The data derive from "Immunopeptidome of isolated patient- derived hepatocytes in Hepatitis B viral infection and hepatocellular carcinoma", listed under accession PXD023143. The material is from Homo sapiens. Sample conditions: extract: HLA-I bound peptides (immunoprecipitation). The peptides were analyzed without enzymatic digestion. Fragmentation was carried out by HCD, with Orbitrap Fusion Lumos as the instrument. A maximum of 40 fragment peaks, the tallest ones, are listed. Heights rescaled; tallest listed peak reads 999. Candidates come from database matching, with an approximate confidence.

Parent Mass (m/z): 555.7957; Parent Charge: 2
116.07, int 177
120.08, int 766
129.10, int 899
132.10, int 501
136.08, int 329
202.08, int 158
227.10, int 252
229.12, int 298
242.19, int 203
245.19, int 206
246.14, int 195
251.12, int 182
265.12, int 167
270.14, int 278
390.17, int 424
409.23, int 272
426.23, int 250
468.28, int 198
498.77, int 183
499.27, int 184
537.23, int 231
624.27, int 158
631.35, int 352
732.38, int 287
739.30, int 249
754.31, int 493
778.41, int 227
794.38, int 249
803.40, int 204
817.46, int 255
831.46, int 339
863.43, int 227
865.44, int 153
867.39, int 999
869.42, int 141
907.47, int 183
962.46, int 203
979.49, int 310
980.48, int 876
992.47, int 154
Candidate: KLPEYFSNL (99%)
Modifications: none | Formula: C53H79N11O15 | Mass error: +1.0 ppm | Share of listed intensity explained: 38% | Cleavages seen: 6 of 8 | Neutral mass: 1109.577 Da | Residues the ladder does not order: K1-L2, P3-E4
Peak assignments:
132.10	y_1
246.14	y_2
869.42	y_7
242.19	b_2
468.28	b_4
631.35	b_5
778.41	b_6
865.44	b_7
979.49	b_8
229.12	y_2-NH3
962.46	b_8-NH3
390.17	int(PEY)
537.23	int(PEYF)
624.27	int(PEYFS)
120.08	F immonium
136.08	Y immonium